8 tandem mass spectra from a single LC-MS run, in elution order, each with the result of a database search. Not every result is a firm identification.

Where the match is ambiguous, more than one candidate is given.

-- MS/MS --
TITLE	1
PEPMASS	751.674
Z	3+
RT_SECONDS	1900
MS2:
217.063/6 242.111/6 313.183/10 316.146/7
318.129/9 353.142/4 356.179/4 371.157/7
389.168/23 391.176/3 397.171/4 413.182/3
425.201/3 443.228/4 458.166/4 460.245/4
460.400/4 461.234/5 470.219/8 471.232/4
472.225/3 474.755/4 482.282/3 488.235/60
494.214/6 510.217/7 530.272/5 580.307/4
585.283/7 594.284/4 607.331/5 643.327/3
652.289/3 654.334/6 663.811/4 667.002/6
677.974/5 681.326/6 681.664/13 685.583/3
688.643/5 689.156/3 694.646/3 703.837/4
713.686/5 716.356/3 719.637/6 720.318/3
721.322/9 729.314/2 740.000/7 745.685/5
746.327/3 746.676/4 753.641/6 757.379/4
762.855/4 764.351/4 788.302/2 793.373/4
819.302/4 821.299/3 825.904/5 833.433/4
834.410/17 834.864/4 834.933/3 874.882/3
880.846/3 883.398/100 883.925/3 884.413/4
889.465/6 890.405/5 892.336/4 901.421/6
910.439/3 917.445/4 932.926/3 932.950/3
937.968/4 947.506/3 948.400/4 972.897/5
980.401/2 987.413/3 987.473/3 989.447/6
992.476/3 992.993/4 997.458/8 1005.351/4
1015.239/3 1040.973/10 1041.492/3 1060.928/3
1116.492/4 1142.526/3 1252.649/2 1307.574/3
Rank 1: ATSEVPGSQAS[Phospho]PNPVPGDGLHR
Match confidence: good, 90%
Alternatives: none
Modifications: phosphorylation on S11
Formula: C91H146N29O36P
Calculated monoisotopic mass: 2252.0223 Da
Share of listed intensity explained: 48%
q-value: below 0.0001
Protein's organism: Homo sapiens
Observed mass: 2252.000 Da
Residues whose order the peaks leave open: A1-T2, G7-S8, Q9-N13, P14-P16, G17-D18, G19-R22
Fragment matches: b3-H2O 242.111; int(TSE) 318.129; b4-H2O 371.157; b4 389.168; b5-H2O 470.219; y4 482.282; b5 488.235; b6 585.283; y6 654.334; precursor-H2O+++ 745.685; y15-H3PO4++ 757.379; y14++ 762.855; y8-NH3 833.433; y17-H3PO4++ 834.410; y16++ 834.864; y17-NH3++ 874.882; y17++ 883.398; b10-H2O 910.439; y18++ 932.950; y9 947.506; y19++ 997.458; y20++ 1040.973; y12-H2O 1307.574

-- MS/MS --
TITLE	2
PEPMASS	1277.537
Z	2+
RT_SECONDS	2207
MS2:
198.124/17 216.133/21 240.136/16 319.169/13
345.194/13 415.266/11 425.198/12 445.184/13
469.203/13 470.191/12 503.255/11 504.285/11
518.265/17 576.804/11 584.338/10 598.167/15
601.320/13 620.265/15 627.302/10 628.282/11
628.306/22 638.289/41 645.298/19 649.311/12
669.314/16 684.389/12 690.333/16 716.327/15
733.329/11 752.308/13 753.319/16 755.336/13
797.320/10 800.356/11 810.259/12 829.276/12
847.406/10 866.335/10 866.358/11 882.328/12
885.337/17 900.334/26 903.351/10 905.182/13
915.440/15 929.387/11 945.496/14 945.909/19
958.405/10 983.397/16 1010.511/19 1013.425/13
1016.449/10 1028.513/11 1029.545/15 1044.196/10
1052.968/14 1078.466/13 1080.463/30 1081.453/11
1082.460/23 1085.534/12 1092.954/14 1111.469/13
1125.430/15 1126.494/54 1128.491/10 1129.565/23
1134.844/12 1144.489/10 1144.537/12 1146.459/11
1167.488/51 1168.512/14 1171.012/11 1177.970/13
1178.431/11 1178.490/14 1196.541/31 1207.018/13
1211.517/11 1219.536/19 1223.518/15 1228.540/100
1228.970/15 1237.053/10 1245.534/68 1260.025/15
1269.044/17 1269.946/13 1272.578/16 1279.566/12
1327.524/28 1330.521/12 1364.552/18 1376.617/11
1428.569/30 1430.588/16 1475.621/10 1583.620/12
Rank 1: SLSKS[Phospho]DSDLLTC[Carbamidomethyl]SPTEDATM[Oxidation]GSR
Match confidence: tentative, 50%
Alternatives: SLS[Phospho]KSDSDLLTC[Carbamidomethyl]SPTEDATM[Oxidation]GSR (speculative, 35%); S[Phospho]LSKSDSDLLTC[Carbamidomethyl]SPTEDATM[Oxidation]GSR (speculative, 5%)
Positional isomers that this scan does not fully resolve.
Protein's organism: Homo sapiens
Observed mass: 2553.059 Da
Fragment matches (top candidate): y3 319.169; y5-CH4SO 503.255; y6 638.289; b12-H3PO4++ 645.298; y7 753.319; b8-H2O 882.328; b8 900.334; b9-H3PO4 915.440; y9 983.397; b9 1013.425; b10-H3PO4 1028.513; y10 1080.463; y20-NH3++ 1125.430; b10 1126.494; y21-H3PO4++ 1128.491; b11-H3PO4 1129.565; y11 1167.488; precursor-H3PO4++ 1228.540; precursor-CH4SO++ 1245.534; y12 1327.524; b13-H3PO4 1376.617; y13 1428.569

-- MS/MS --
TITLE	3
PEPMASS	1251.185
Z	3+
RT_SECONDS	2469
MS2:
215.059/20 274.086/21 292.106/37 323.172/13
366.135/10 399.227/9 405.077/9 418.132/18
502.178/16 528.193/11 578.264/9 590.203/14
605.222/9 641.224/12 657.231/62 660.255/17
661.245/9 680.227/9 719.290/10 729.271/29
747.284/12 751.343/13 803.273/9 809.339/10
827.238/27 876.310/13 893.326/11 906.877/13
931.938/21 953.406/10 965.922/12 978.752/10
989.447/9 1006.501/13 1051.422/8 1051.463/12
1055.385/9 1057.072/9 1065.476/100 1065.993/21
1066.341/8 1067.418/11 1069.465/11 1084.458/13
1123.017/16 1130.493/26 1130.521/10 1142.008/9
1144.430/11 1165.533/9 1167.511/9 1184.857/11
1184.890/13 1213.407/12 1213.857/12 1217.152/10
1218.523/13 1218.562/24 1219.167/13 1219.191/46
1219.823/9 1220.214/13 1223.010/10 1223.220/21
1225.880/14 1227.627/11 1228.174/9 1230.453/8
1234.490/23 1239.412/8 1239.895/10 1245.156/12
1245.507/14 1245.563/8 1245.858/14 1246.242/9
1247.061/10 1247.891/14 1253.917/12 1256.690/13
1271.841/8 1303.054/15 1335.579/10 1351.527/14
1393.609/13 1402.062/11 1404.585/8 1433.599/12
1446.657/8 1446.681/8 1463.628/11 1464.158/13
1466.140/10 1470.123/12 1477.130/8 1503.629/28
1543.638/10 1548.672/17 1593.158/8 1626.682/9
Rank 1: AAEDDSASPPGAAS[Phospho]DAEPGDEERPGLQVDC[Carbamidomethyl]VVC[Carbamidomethyl]GDK
Match confidence: tentative, 50%
Alternatives: AAEDDSAS[Phospho]PPGAASDAEPGDEERPGLQVDC[Carbamidomethyl]VVC[Carbamidomethyl]GDK (speculative, 35%)
Positional isomers that this scan does not fully resolve.
Protein's organism: Homo sapiens
Observed mass: 3750.533 Da
Fragment matches (top candidate): b5 502.178; y5 578.264; b7 660.255; a8 719.290; b8-H2O 729.271; b8 747.284; y9 1051.463; y19++ 1065.476; b12 1069.465; b23-H2O++ 1144.430; y21++ 1165.533; precursor-H3PO4+++ 1218.523; precursor-NH3+++ 1245.507; y13 1446.681

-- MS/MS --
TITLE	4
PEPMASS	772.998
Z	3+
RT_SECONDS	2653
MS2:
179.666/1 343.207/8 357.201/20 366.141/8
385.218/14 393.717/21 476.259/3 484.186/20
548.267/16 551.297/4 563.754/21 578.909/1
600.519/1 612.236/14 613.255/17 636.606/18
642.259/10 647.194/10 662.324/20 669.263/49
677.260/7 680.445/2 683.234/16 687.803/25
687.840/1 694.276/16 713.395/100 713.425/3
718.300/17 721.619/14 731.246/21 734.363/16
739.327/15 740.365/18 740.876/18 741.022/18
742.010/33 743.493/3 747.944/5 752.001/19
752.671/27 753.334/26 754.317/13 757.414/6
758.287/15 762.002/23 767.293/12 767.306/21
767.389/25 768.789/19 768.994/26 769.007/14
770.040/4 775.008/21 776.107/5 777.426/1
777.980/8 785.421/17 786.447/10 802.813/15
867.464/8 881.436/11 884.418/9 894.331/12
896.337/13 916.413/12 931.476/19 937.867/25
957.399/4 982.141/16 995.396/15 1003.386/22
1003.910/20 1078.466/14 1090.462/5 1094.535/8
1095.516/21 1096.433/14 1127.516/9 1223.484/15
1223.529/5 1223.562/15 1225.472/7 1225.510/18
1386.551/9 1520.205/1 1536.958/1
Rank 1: KAY[Phospho]SFC[Carbamidomethyl]GTVEYM[Oxidation]APEVVNR
Match confidence: good, 85%
Alternatives: KAYS[Phospho]FC[Carbamidomethyl]GTVEYM[Oxidation]APEVVNR (speculative, 5%)
Positional isomers that this scan does not fully resolve.
Modifications: phosphorylation on Y3, carbamidomethylation on C6 and oxidation on M12
Formula: C98H150N25O34PS2
Calculated monoisotopic mass: 2315.9956 Da
Share of listed intensity explained: 21%
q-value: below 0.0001
Observed mass: 2315.972 Da
Residues whose order the peaks leave open: K1-F5, C6-G7, T8-V9, P14-R19
Fragment matches (top candidate): y6++ 357.201; b10++ 612.236; b5 677.260; y6 713.395; b12-H2O++ 758.287; b12++ 767.293; b13++ 802.813; y8-CH4SO 867.464; b7 894.331; y8 931.476; y9 1094.535; b10 1223.484; y10 1223.562; b11 1386.551

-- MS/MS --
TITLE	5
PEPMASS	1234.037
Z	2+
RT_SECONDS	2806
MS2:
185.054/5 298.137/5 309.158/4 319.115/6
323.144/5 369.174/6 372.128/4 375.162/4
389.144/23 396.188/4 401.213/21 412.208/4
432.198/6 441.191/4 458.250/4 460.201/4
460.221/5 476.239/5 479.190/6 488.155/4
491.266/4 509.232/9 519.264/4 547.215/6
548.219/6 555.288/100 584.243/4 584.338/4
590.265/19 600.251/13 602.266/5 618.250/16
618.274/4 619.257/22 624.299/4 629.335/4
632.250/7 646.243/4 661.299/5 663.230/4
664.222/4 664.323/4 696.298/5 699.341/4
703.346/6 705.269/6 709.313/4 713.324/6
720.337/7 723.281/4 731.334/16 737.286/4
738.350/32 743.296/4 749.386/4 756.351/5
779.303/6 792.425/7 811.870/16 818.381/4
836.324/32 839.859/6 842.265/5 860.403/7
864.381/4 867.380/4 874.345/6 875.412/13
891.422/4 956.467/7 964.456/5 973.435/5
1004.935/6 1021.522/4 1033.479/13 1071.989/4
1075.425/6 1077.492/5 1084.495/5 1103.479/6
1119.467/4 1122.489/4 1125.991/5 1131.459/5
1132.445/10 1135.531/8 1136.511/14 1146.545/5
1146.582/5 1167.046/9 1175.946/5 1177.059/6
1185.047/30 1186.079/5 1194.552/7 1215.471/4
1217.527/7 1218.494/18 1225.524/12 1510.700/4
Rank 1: LDC[Carbamidomethyl]ASAIQNYLSGTHGGS[Phospho]PGPER
Match confidence: firm, 99%
Alternatives: none
Modifications: carbamidomethylation on C3 and phosphorylation on S18
Formula: C99H156N31O39PS
Calculated monoisotopic mass: 2466.0635 Da
Share of listed intensity explained: 48%
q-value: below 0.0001
Protein's organism: Homo sapiens
Observed mass: 2466.059 Da
Residues whose order the peaks leave open: L1-C3, A4-S5, Q8-N9, G13-H15, G17-S18, P19-G20, P21-R23
Fragment matches: b3 389.144; y3 401.213; b5 547.215; y5 555.288; b6-H2O 600.251; b6 618.250; y6-H3PO4 624.299; b7-H2O 713.324; b7 731.334; y8-H3PO4 738.350; y7 779.303; y8 836.324; b17-H2O++ 864.381; y9-H3PO4 875.412; b9 973.435; y11-H3PO4 1033.479; b10-NH3 1119.467; y11 1131.459; b10 1136.511; precursor-H3PO4++ 1185.047; y12 1218.494; precursor-NH3++ 1225.524; y15-H3PO4 1510.700

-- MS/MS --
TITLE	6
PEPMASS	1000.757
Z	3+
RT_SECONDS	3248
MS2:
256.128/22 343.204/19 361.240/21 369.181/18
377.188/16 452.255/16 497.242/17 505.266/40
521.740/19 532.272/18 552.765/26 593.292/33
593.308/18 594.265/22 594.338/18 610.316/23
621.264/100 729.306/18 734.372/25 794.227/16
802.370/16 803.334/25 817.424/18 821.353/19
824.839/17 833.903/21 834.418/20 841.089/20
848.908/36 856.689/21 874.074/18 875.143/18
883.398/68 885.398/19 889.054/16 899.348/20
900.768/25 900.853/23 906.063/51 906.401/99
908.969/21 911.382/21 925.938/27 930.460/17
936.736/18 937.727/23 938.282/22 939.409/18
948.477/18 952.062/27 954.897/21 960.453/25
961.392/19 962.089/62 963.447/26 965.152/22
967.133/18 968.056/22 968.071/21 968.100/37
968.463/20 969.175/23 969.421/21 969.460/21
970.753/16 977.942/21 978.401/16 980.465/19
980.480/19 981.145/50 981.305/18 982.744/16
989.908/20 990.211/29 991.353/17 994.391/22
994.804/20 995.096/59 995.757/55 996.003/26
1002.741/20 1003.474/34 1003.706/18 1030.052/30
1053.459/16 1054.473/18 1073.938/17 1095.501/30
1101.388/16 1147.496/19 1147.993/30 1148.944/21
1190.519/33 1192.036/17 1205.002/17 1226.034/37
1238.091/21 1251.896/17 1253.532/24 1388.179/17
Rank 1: VSS[Phospho]PVASGMSS[Phospho]PSGGSTVSFSHTLPDFSK
Match confidence: tentative, 45%
Alternatives: VSS[Phospho]PVASGMS[Phospho]SPSGGSTVSFSHTLPDFSK (speculative, 15%); VS[Phospho]SPVASGMSS[Phospho]PSGGSTVSFSHTLPDFSK (speculative, 15%); none of these (speculative, 25%)
Positional isomers that this scan does not fully resolve.
Observed mass: 2999.249 Da
Fragment matches (top candidate): b3-H3PO4 256.128; b5-H3PO4 452.255; y5 593.292; b7-H3PO4 610.316; b6 621.264; y16++ 833.903; b10-H3PO4 885.398; y18++ 925.938; y19-H3PO4++ 960.453; precursor-H3PO4+++ 968.100; precursor-NH3+++ 995.096; y23++ 1190.519; y24++ 1226.034

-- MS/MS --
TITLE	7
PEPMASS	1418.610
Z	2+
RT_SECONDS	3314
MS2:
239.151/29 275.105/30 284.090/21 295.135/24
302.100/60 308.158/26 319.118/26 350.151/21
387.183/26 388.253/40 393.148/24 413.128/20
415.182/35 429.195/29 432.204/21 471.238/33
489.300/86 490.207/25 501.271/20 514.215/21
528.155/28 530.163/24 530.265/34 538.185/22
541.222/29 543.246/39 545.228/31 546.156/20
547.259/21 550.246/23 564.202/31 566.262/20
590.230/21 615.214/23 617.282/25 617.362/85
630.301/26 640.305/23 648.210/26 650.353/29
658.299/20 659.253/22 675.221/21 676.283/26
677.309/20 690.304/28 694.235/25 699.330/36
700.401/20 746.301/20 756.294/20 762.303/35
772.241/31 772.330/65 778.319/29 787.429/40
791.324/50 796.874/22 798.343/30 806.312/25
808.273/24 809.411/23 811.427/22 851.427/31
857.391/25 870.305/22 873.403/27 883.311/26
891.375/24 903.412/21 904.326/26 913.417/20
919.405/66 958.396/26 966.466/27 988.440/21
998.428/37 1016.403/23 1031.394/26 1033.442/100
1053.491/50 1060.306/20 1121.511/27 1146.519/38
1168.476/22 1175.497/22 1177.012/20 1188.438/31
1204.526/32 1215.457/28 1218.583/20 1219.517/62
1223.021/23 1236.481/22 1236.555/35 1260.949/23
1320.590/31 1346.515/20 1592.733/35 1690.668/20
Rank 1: LLEDGEDFNLGDALDS[Phospho]SNSM[Oxidation]QTIQK
Match confidence: tentative, 50%
Alternatives: LLEDGEDFNLGDALDSS[Phospho]NSM[Oxidation]QTIQK (tentative, 40%); none of these (speculative, 10%)
Positional isomers that this scan does not fully resolve.
Protein's organism: Homo sapiens
Observed mass: 2835.205 Da
Fragment matches (top candidate): y3 388.253; int(LEDG) 415.182; b4 471.238; y4 489.300; y5 617.362; b7 772.330; y7-CH4SO 787.429; y15-H3PO4++ 796.874; y7 851.427; b8 919.405; b9-NH3 1016.403; b9 1033.442; y10-H3PO4 1121.511; b10 1146.519; y10 1219.517; y11-H3PO4 1236.555; y15-H3PO4 1592.733; y15 1690.668

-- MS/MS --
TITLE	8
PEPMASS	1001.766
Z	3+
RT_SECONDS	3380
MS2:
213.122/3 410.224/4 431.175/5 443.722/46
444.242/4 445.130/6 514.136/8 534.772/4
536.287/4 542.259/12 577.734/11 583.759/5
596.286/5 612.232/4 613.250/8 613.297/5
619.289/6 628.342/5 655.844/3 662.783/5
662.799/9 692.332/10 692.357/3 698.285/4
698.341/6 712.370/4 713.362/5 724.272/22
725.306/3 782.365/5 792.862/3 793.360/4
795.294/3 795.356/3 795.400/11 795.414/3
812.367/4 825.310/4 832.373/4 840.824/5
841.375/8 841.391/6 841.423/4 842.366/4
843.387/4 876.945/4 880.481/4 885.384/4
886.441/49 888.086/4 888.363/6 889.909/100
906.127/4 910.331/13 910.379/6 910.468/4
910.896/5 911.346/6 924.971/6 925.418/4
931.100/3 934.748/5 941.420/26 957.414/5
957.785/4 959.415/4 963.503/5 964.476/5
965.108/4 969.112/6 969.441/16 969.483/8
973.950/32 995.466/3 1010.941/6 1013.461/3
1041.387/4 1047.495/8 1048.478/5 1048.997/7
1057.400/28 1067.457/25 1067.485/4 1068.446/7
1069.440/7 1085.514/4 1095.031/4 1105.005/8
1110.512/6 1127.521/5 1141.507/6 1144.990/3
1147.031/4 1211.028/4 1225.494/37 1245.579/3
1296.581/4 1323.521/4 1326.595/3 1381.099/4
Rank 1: NMTS[Phospho]PIADFPAPPPYSAVT[Phospho]PPPDAFSR
Match confidence: good, 85%
Alternatives: NMT[Phospho]SPIADFPAPPPYSAVT[Phospho]PPPDAFSR (speculative, 10%)
Positional isomers that this scan does not fully resolve.
Modifications: phosphorylation on S4 and phosphorylation on T19
Formula: C130H193N31O45P2S
Calculated monoisotopic mass: 3002.2963 Da
Share of listed intensity explained: 59%
Protein's organism: Homo sapiens
Observed mass: 3002.276 Da
Residues whose order the peaks leave open: N1-S4, P5-I6, P14-Y15, P22-R27
Fragment matches (top candidate): y8++ 443.722; b4 514.136; y10-H3PO4++ 534.772; int(PPPYS) 542.259; y10++ 583.759; int(PPPYSA) 613.297; y11++ 619.289; y12++ 662.799; y6 692.332; b6 724.272; y14++ 792.862; y14++ iso1 793.360; b8-H3PO4 812.367; y15-H2O++ 832.373; y15++ 841.391; y8 886.441; y16++ 889.909; b8 910.331; y18-H3PO4++ 924.971; y17++ 925.418; b9-H3PO4 959.415; precursor-H3PO4+++ 969.112; precursor-H3PO4+++ iso1 969.441; y9-H3PO4 969.483; y18++ 973.950; y19++ 1047.495; b9 1057.400; y9 1067.457; y20++ 1105.005; b11-H3PO4 1127.521; b11 1225.494; y23++ 1245.579

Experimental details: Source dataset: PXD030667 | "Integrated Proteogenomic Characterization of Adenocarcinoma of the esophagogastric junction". The sample under study is from Homo sapiens. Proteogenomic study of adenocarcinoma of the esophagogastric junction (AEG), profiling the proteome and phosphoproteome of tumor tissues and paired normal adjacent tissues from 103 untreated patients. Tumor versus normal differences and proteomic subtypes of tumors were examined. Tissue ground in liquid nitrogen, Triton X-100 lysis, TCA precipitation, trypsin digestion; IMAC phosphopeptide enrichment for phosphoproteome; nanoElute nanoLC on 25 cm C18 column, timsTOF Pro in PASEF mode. Digestion of the proteins employed trypsin.